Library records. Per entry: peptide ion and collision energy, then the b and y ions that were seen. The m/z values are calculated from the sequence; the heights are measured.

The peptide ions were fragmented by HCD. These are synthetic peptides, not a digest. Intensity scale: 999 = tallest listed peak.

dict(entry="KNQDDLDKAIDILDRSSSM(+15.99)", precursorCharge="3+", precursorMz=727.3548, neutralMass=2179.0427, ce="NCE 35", mz_array=[166.053,243.145,253.085,340.117,371.204,486.231,514.754,571.296,583.250,601.258,628.810,676.348,685.352,698.277,714.342,811.361,829.369,847.917,905.430,924.445,957.464,964.490,1026.481,1028.501,1039.472,1152.557,1223.594,1256.612], intensity_array=[632,233,266,33,133,266,866,266,366,366,433,100,100,599,333,999,832,33,33,466,233,33,133,166,932,266,133,33], label=["y1","b2","y2","y3","b3","b4","b9++","b10++","y5","b5","b11++","y12++","b12++","y6","b6","y7","b7","y15++","y16++","y8","b8","b17++","y18++","b9","y9","y10","y11","b11"])

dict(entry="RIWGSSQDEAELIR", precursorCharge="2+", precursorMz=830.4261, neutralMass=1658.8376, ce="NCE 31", mz_array=[175.119,270.192,288.203,401.287,513.293,530.246,565.765,601.367,630.286,686.828,695.833,730.409,815.416,845.436,930.443,1059.485,1060.527,1130.522,1147.559,1204.580,1259.565,1372.649,1390.660,1485.733,1503.744], intensity_array=[809,30,40,370,40,40,110,380,140,80,30,999,240,30,849,370,280,50,40,120,490,260,150,260,160], label=["y1","b2","y2","y3","b4","b9++","b10++","y5","b11++","b12++","y12++","y6","b7","y7","b8","b9","y9","b10","y10","y11","b11","b12","y12","b13","y13"])

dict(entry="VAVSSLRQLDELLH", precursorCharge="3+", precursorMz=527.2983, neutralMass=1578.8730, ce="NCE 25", mz_array=[156.077,171.113,269.161,270.181,511.287,512.283,568.825,612.341,626.314,655.857,656.367,705.391,740.910], intensity_array=[110,290,30,40,30,20,30,110,20,579,310,999,460], label=["y1","b2","y2","b3","y4","y8++","y9++","y10++","y5","y11++","b12++","y12++","y13++"])

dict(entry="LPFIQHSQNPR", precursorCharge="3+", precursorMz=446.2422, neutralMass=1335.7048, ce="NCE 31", mz_array=[175.119,211.144,272.172,301.156,358.213,369.686,386.215,433.715,490.257,514.273,563.791,601.305,612.318,738.364,866.423,979.507,1126.575], intensity_array=[70,110,230,30,190,420,190,170,509,310,999,949,480,979,599,190,50], label=["y1","b2","y2","y5++","b3","y6++","y3","y7++","y8++","y4","y9++","y5","y10++","y6","y7","y8","y9"])

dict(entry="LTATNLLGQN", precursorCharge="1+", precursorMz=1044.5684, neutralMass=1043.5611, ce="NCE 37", mz_array=[133.061,215.139,261.119,286.176,318.141,387.224,431.225,501.267,544.309,614.351,727.435], intensity_array=[105,719,193,175,175,263,70,999,18,456,35], label=["y1","b2","y2","b3","y3","b4","y4","b5","y5","b6","b7"])

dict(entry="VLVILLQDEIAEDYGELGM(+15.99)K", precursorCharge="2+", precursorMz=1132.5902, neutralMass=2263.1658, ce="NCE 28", mz_array=[147.113,213.160,294.148,312.228,351.170,425.312,464.254,538.396,593.296,650.318,651.480,779.539,807.354,813.381,863.896,894.566,920.438,928.408,976.980,1023.608,1026.514,1057.451,1128.488,1136.693,1207.730,1241.572,1336.772,1370.614,1451.799,1485.641,1613.700,1726.784,1839.868], intensity_array=[30,390,60,709,380,789,270,999,80,320,440,180,30,300,40,150,40,360,50,350,10,460,819,170,80,260,30,200,10,340,200,140,60], label=["y1","b2","y2","b3","y3","b4","y4","b5","y5","y6","b6","b7","y14++","y7","y15++","b8","y16++","y8","y17++","b9","y18++","y9","y10","b10","b11","y11","b12","y12","b13","y13","y14","y15","y16"])

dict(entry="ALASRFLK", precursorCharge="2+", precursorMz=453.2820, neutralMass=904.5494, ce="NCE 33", mz_array=[147.113,185.128,256.166,260.197,361.221,407.265,417.763,499.299,563.366,646.367,650.398,721.436,759.451,834.520], intensity_array=[160,220,20,30,60,10,180,40,20,80,220,999,80,70], label=["y1","b2","b3","y2","y6++","y3","y7++","b5","y4","b6","y5","y6","b7","y7"])

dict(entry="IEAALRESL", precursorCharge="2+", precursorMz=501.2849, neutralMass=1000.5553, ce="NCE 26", mz_array=[132.102,219.134,243.134,314.171,380.222,385.208,435.738,504.278,617.362,688.399,759.436,783.436,870.468,888.479], intensity_array=[20,20,450,80,20,30,20,60,110,170,999,20,60,300], label=["y1","y2","b2","b3","y7++","b4","b8++","y4","y5","y6","y7","b7","b8","y8"])